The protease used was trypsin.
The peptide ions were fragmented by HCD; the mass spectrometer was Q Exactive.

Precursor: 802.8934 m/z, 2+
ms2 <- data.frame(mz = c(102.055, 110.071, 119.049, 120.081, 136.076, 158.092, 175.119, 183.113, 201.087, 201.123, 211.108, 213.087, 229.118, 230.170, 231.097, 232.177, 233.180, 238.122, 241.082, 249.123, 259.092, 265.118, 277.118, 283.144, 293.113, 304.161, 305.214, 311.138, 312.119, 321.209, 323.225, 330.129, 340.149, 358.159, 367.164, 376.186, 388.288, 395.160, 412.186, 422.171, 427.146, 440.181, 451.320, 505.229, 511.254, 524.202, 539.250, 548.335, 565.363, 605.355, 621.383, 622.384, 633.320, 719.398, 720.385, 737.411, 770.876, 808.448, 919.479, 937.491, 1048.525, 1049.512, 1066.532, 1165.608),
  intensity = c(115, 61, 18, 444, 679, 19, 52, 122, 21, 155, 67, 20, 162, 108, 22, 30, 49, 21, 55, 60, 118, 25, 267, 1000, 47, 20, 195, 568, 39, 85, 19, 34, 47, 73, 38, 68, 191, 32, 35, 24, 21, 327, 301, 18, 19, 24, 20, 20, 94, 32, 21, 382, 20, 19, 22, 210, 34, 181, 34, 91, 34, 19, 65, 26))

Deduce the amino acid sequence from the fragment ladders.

Charge 2+ and m/z 802.8934 put the neutral mass of the precursor at 1603.772 Da.

y series, C-terminal residue first, counted from water plus a proton (19.018):
y1 451.320: +432.302 = K(+304.21)
y2 565.363: +114.043 = N
y3 622.384: +57.021 = G
y4 737.411: +115.027 = D
y5 808.448: +71.037 = A
y6 937.491: +129.043 = E
y7 1066.532: +129.041 = E
y8 1165.608: +99.076 = V
Step from the final y ion to the whole peptide (MH+): 439.17 = residues not identified by this step

Series: b; read from: N-terminus; start: a proton (1.007):
b2 311.138: +310.131 = possibly F + Y (order not shown)
b3 440.181: +129.043 = E
b4 539.250: +99.069 = V

The steps fix [310.131 Da]EVEEADGNK(+304.21), where a mass stands for residues that they leave open.

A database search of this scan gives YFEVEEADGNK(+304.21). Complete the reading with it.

- YF: calculated 310.132, observed 310.131
Total: 1603.769 Da calculated, 1603.772 Da from the precursor.

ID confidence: confident
Ions assigned: 102.055 immonium E, 120.081 immonium F, 136.076 immonium Y, 201.087 int(EA), 201.123 int(EV-CO), 211.108 int(EV-H2O), 229.118 int(EV), 231.097 int(EE-CO), 241.082 int(EE-H2O), 249.123 int(FE-CO), 259.092 int(EE), 277.118 int(FE), 283.144 a2, 305.214 intact tag, 311.138 b2, 312.119 int(EEA-H2O), 330.129 int(EEA), 340.149 int(EVE-H2O), 358.159 int(EVE), 376.186 int(FEV), 412.186 a3, 422.171 b3-H2O, 440.181 b3, 451.320 y1, 505.229 int(FEVE), 511.254 a4, 539.250 b4, 548.335 y2-NH3, 565.363 y2, 605.355 y3-NH3, 622.384 y3, 719.398 y4-H2O, 720.385 y4-NH3, 737.411 y4, 808.448 y5, 919.479 y6-H2O, 937.491 y6, 1048.525 y7-H2O, 1049.512 y7-NH3, 1066.532 y7, 1165.608 y8